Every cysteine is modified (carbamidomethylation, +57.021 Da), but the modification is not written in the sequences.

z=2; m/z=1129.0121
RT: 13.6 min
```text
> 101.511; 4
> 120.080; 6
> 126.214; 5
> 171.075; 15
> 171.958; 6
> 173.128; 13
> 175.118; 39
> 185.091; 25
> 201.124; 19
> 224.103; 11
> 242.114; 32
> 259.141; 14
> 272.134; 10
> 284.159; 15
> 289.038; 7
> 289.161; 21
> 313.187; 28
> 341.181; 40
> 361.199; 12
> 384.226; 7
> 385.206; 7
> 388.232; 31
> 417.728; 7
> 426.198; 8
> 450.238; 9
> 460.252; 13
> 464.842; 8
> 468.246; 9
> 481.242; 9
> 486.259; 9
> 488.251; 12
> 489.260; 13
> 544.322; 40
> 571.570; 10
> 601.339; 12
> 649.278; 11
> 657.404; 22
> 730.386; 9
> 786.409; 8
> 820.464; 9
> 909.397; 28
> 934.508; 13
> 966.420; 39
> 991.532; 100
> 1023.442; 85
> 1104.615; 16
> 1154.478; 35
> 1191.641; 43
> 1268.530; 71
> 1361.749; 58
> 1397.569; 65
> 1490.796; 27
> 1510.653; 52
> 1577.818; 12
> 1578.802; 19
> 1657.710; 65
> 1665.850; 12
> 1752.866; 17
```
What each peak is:
175.118 y1
361.199 y2
489.260 y3
649.278 y4
909.397 y6
966.420 y7
1023.442 y8
1154.478 y9
1268.530 y10
1397.569 y11
1510.653 y12
1657.710 y13
171.075 b2-H2O
242.114 b3-H2O
426.198 b5-H2O
185.091 int PS
341.181 int PSGV
488.251 int PSGVF
120.080 immonium F
Peptide candidates:
1. TSAPSGVFLENMGGPYCQWR 99%
Molecular formula: C99H145N27O30S2
Matched intensity: 49%
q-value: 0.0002
Neutral mass: 2256.010 Da

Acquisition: Peptides were produced with trypsin as the protease. The instrument was Orbitrap Fusion Lumos.